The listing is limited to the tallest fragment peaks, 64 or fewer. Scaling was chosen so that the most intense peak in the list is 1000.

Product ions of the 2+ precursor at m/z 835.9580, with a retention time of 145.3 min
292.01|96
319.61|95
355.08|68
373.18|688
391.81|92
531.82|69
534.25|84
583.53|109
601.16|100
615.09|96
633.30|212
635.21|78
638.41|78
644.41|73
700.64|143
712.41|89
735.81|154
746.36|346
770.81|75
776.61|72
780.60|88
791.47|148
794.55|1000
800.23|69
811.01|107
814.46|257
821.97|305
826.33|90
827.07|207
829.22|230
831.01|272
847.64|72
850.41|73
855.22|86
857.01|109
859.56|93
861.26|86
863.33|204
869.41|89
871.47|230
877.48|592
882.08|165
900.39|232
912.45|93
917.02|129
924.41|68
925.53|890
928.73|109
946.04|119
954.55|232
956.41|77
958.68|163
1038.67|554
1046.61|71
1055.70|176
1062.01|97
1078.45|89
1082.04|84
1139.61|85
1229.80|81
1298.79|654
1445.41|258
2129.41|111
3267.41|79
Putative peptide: ISAFDVIMPNPIPEK
How sure: high, 99%
Molecular formula: C77H123N17O22S | Monoisotopic mass: 1669.8749 Da | Precursor mass error: +15.9 ppm | Matched intensity: 50% | Bonds covered: 8 of 14 | Protein: Phosphoribosylaminoimidazole-succinocarboxamide synthase (purC, A0A975BQQ7) | Position in protein: 148-162 | Stretches of unproven order: I1-S2, F4-D5, P9-N10, P11-I12, P13-K15
What each peak is:
y3-H2O: 355.08
y3: 373.18
b5: 534.25
y5: 583.53
b6: 633.30
y12 2+: 700.64
y13 2+: 735.81
b7: 746.36
y7-H2O: 776.61
y7: 794.55
p-H2O 2+: 827.07
b8-H2O: 859.56
b8: 877.48
y8: 925.53
b9-H2O: 956.41
y9: 1038.67
b12: 1298.79

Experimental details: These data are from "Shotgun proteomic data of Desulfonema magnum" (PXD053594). Species sampled: Desulfonema magnum str. Montpellier. Sample conditions: material: cells; medium: benzoate; extract: whole-cell lysate, in-solution tryptic digest (shotgun). Digest: trypsin. Run on Bruker Daltonics amaZon series. Expect fragment mass errors of up to 0.5 m/z.